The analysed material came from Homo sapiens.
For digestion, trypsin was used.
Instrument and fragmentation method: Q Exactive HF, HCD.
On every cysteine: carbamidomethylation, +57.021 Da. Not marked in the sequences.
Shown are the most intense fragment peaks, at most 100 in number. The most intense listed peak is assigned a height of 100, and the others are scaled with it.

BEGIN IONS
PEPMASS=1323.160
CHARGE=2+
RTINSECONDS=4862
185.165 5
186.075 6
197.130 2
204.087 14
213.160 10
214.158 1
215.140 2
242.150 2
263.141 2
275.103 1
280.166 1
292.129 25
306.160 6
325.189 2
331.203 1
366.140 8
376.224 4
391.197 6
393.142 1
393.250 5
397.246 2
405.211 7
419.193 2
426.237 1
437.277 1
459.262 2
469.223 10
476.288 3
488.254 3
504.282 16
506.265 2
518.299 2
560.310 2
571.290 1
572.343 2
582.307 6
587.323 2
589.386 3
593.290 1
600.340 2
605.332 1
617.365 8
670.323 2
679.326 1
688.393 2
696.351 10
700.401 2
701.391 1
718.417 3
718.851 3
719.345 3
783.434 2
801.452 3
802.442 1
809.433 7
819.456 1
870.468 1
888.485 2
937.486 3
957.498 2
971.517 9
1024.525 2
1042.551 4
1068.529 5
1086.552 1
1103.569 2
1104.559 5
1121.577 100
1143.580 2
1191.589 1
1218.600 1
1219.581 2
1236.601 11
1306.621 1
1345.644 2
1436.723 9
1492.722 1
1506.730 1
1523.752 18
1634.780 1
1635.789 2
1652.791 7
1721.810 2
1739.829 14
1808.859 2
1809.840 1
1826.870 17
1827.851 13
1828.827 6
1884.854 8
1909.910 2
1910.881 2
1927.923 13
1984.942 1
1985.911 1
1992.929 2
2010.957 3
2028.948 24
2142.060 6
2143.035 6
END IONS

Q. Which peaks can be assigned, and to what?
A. y(2) at 306.160, y(3) at 469.223, y(4) at 582.307, y(5) at 696.351, y(6) at 809.433, y(7) at 937.486, y(8) at 1024.525, y(9) at 1121.577, y(10) at 1236.601, y(12) at 1436.723, y(13) at 1523.752, y(14) at 1652.791, y(15) at 1739.829, y(16) at 1826.870, y(17) at 1927.923, y(18) at 2028.948, y(19) at 2142.060, b(2) at 213.160, b(3) at 376.224, b(4) at 504.282, b(5) at 617.365, b(6) at 718.417, b(7) at 819.456, y(5)-NH3 at 679.326, y(9)-H2O at 1103.569, y(10)-H2O at 1218.600, y(10)-NH3 at 1219.581, y(11)-NH3 at 1306.621, y(14)-H2O at 1634.780, y(15)-H2O at 1721.810, y(16)-H2O at 1808.859, y(16)-NH3 at 1809.840, y(17)-H2O at 1909.910, y(17)-NH3 at 1910.881, y(18)-H2O at 2010.957, b(5)-NH3 at 600.340, b(6)-H2O at 700.401, b(6)-NH3 at 701.391, b(7)-H2O at 801.452, b(7)-NH3 at 802.442, b(8)-H2O at 888.485, b(10)-H2O at 1104.559, b(11)-H2O at 1191.589, b(14)-H2O at 1506.730, a(2) at 185.165, a(4) at 476.288, int(IT-H2O) at 197.130, int(IT) at 215.140, int(QI) at 242.150, int(VY) at 263.141, int(YQ) at 292.129, int(VYQ) at 391.197, int(YQI) at 405.211, int(PSQL) at 426.237, y(14)-H2O M+1 at 1635.789

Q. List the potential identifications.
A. LVYQITTSSESLSDPSQLNLYMR
Chance of being right: 99%